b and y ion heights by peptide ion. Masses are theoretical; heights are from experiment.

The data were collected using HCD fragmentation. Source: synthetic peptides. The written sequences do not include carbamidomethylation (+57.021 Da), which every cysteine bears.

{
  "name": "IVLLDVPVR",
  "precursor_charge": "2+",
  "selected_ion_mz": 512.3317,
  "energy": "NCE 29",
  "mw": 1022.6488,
  "data": [[175.1190, 200, "y1"], [213.1598, 5898, "b2"], [326.2438, 1801, "b3"], [371.2401, 1200, "y3"], [406.2554, 400, "y7(2+)"], [439.3279, 100, "b4"], [470.3085, 3101, "y4"], [554.3548, 100, "b5"], [585.3355, 4800, "y5"], [698.4196, 4099, "y6"], [811.5036, 10000, "y7"], [910.5720, 800, "y8"]]
}

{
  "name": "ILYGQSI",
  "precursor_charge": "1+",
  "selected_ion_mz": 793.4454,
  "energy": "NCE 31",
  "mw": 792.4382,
  "data": [[132.1019, 1700, "y1"], [219.1339, 3000, "y2"], [227.1754, 10000, "b2"], [347.1925, 1600, "y3"], [390.2387, 2700, "b3"], [404.2140, 800, "y4"], [447.2602, 1600, "b4"], [567.2773, 3000, "y5"], [575.3188, 700, "b5"], [662.3508, 1100, "b6"], [680.3614, 1100, "y6"]]
}

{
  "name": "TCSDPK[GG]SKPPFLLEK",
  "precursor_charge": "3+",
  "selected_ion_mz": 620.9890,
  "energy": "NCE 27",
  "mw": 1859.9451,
  "data": [[147.1128, 1000, "y1"], [262.0856, 2800, "b2"], [276.1554, 500, "y2"], [349.1176, 300, "b3"], [389.2395, 400, "y3"], [422.2524, 1200, "y7(2+)"], [464.1446, 1100, "b4"], [699.4112, 10000, "y11(2+)"], [736.8638, 300, "b12(2+)"], [746.4447, 700, "y6"], [756.9247, 1100, "y12(2+)"], [800.4407, 9502, "y13(2+)"], [843.4974, 2700, "y7"], [880.4560, 1700, "y14(2+)"], [1058.6245, 900, "y9"]]
}

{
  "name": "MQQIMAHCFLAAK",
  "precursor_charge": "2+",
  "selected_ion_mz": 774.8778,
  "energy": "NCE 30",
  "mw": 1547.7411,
  "data": [[147.1128, 2700, "y1"], [218.1499, 2900, "y2"], [260.1064, 9199, "b2"], [289.1870, 3501, "y3"], [388.1649, 8999, "b3"], [402.2711, 900, "y4"], [501.2490, 2200, "b4"], [574.2459, 500, "b9(2+)"], [645.3283, 2400, "y11(2+)"], [703.3266, 600, "b6"], [709.3702, 2800, "y6"], [840.3855, 700, "b7"], [846.4291, 5000, "y7"], [917.4662, 5898, "y8"], [1048.5067, 10000, "y9"], [1147.4845, 700, "b9"], [1161.5907, 4800, "y10"], [1260.5686, 2000, "b10"], [1289.6493, 4500, "y11"], [1331.6057, 1000, "b11"]]
}

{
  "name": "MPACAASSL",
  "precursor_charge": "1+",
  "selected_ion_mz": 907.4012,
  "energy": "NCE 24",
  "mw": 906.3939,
  "data": [[229.1005, 400, "b2"], [300.1376, 400, "b3"], [448.2402, 300, "y5"], [460.1683, 3301, "b4"], [531.2054, 4900, "b5"], [602.2425, 10000, "b6"], [608.2708, 2500, "y6"], [679.3079, 500, "y7"], [689.2745, 6099, "b7"], [776.3066, 3899, "b8"]]
}

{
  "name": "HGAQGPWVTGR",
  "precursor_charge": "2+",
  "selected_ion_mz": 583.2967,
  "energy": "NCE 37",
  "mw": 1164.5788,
  "data": [[175.1190, 1200, "y1"], [195.0876, 6802, "b2"], [232.1404, 600, "y2"], [266.1248, 2000, "b3"], [333.1881, 1100, "y3"], [394.1833, 1000, "b4"], [432.2565, 700, "y4"], [451.2048, 700, "b5"], [618.3358, 300, "y5"], [715.3886, 2000, "y6"], [734.3369, 500, "b7"], [772.4100, 4199, "y7"], [833.4053, 300, "b8"], [900.4686, 2500, "y8"], [971.5057, 4299, "y9"], [1028.5272, 10000, "y10"]]
}

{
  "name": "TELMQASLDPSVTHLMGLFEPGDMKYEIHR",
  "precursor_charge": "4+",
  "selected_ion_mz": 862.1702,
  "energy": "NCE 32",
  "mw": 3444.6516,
  "data": [[175.1190, 2100, "y1"], [231.0975, 10000, "b2"], [312.1779, 800, "y2"], [326.1726, 900, "y7(3+)"], [344.1816, 6802, "b3"], [425.2619, 700, "y3"], [475.2221, 1000, "b4"], [488.7553, 1200, "y7(2+)"], [554.3045, 500, "y4"], [574.7795, 400, "y9(2+)"], [603.2807, 500, "b5"], [623.3058, 8301, "y10(2+)"], [674.3178, 400, "b6"], [687.8271, 400, "y11(2+)"], [717.3679, 2600, "y5"], [725.3556, 400, "y18(3+)"], [761.3614, 900, "y12(2+)"], [812.4060, 400, "b15(2+)"], [819.7400, 5200, "y21(3+)"], [845.4628, 800, "y6"], [846.4141, 1700, "y14(2+)"], [858.0823, 1700, "y22(3+)"], [874.4339, 400, "b8"], [895.7770, 800, "y23(3+)"], [910.4376, 300, "b25(3+)"], [911.9344, 1100, "y15(2+)"], [924.7877, 1500, "y24(3+)"], [948.4667, 1801, "y25(3+)"], [968.4764, 1600, "y16(2+)"], [976.5033, 1300, "y7"], [1036.5132, 500, "b19(2+)"], [1037.0059, 1200, "y17(2+)"], [1087.5297, 1899, "y18(2+)"], [1091.5303, 600, "y8"], [1115.5419, 300, "y29(3+)"], [1137.0640, 300, "y19(2+)"], [1148.5518, 600, "y9"], [1149.5609, 500, "b21(2+)"], [1180.5800, 500, "y20(2+)"], [1229.1063, 4099, "y21(2+)"], [1245.6045, 5200, "y10"], [1286.6198, 1100, "y22(2+)"], [1374.6471, 800, "y11"], [1386.6779, 800, "y24(2+)"], [1422.1964, 400, "y25(2+)"], [1521.7155, 600, "y12"]]
}

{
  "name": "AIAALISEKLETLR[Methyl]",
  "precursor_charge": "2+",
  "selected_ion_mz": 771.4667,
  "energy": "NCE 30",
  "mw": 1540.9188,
  "data": [[185.1284, 1300, "b2"], [189.1346, 600, "y1"], [256.1656, 3501, "b3"], [302.2187, 400, "y2"], [327.2027, 6099, "b4"], [440.2867, 4099, "b5"], [495.2849, 400, "y8(2+)"], [532.3090, 500, "y4"], [551.8270, 1801, "y9(2+)"], [553.3708, 600, "b6"], [608.3690, 1300, "y10(2+)"], [643.8876, 2400, "y11(2+)"], [645.3930, 1600, "y5"], [679.4061, 5898, "y12(2+)"], [735.9481, 400, "y13(2+)"], [773.4880, 1801, "y6"], [902.5306, 1400, "y7"], [989.5626, 10000, "y8"], [1102.6466, 6401, "y9"], [1215.7307, 2200, "y10"], [1286.7678, 1300, "y11"], [1357.8049, 1500, "y12"]]
}

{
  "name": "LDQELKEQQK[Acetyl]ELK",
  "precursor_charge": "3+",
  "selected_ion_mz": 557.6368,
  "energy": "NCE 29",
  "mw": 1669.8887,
  "data": [[147.1128, 1899, "y1"], [229.1183, 1400, "b2"], [260.1969, 1000, "y2"], [357.1768, 300, "b3"], [536.8035, 1899, "y8(2+)"], [593.3455, 2200, "y9(2+)"], [657.8668, 2500, "y10(2+)"], [687.4036, 1300, "y5"], [721.8961, 6499, "y11(2+)"], [779.4096, 10000, "y12(2+)"], [815.4622, 1100, "y6"], [944.5048, 1600, "y7"], [1072.5997, 300, "y8"]]
}

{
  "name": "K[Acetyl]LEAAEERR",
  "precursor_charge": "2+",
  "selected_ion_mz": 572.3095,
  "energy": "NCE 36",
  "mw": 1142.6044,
  "data": [[175.1190, 10000, "y1"], [284.1969, 6899, "b2"], [330.6748, 700, "y5(2+)"], [331.2201, 4700, "y2"], [366.1934, 7900, "y6(2+)"], [413.2395, 5601, "b3"], [430.7147, 2400, "y7(2+)"], [460.2627, 2700, "y3"], [484.2766, 1300, "b4"], [487.2567, 2300, "y8(2+)"], [555.3137, 900, "b5"], [589.3052, 700, "y4"], [660.3423, 1500, "y5"], [684.3563, 300, "b6"], [731.3795, 3401, "y6"], [813.3989, 600, "b7"], [860.4221, 5000, "y7"], [969.5000, 2100, "b8"], [973.5061, 1801, "y8"]]
}

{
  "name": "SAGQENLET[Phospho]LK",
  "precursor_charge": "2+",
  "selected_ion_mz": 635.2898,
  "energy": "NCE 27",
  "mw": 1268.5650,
  "data": [[147.1128, 4299, "y1"], [159.0764, 8799, "b2"], [216.0979, 1700, "b3"], [260.1969, 1700, "y2"], [344.1565, 3101, "b4"], [441.2109, 3501, "y3"], [473.1991, 2000, "b5"], [527.7444, 2200, "y8(2+)"], [556.2552, 3501, "y9(2+)"], [570.2535, 4600, "y4"], [683.3375, 3999, "y5"], [797.3804, 8301, "y6"], [926.4230, 8599, "y7"], [1111.5031, 10000, "y9"]]
}

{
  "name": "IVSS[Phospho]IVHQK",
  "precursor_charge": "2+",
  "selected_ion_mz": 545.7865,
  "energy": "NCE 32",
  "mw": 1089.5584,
  "data": [[147.1128, 10000, "y1"], [213.1598, 6001, "b2"], [275.1714, 1700, "y2"], [412.2303, 4299, "y3"], [489.2444, 3000, "y8(2+)"], [511.2987, 2900, "y4"], [791.3811, 1500, "y6"], [878.4131, 3999, "y7"], [977.4816, 2300, "y8"]]
}

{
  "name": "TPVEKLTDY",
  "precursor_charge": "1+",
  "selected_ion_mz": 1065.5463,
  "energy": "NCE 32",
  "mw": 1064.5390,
  "data": [[199.1077, 2500, "b2"], [297.1081, 500, "y2"], [298.1761, 4900, "b3"], [398.1558, 300, "y3"], [427.2187, 8599, "b4"], [555.3137, 7300, "b5"], [639.3348, 3701, "y5"], [668.3978, 10000, "b6"], [768.3774, 2100, "y6"], [769.4454, 2600, "b7"], [867.4458, 400, "y7"], [884.4724, 3201, "b8"], [964.4986, 600, "y8"]]
}